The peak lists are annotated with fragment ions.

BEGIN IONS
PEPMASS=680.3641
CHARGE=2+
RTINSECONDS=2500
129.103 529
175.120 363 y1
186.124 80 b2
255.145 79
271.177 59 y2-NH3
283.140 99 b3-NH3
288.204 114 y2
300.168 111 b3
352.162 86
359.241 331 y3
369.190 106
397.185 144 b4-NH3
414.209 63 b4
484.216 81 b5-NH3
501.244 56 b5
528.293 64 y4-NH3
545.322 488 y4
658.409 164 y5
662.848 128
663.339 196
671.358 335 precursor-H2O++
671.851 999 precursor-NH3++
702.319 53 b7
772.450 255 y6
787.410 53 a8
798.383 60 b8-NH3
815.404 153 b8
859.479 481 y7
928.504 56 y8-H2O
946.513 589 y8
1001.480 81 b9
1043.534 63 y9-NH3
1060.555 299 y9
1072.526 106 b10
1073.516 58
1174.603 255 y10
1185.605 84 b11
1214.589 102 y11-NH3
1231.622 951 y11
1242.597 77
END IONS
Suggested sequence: KGNNSSNIWALR
Posterior probability: 0.99
Molecular formula: C58H94N20O18 | Monoisotopic mass: 1358.7055 Da | Precursor mass error: +6.0 ppm | Matched intensity: 85% | Protein: Beta-adducin (ADD2, P35612) | Protein positions: 77-88 | Taxon: Homo sapiens | Neutral mass: 1358.714 Da | Order not shown by the fragments: none

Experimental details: Sampled organism(s): Homo sapiens. Proteins were subjected to digestion with trypsin. Fragmentation mode: HCD.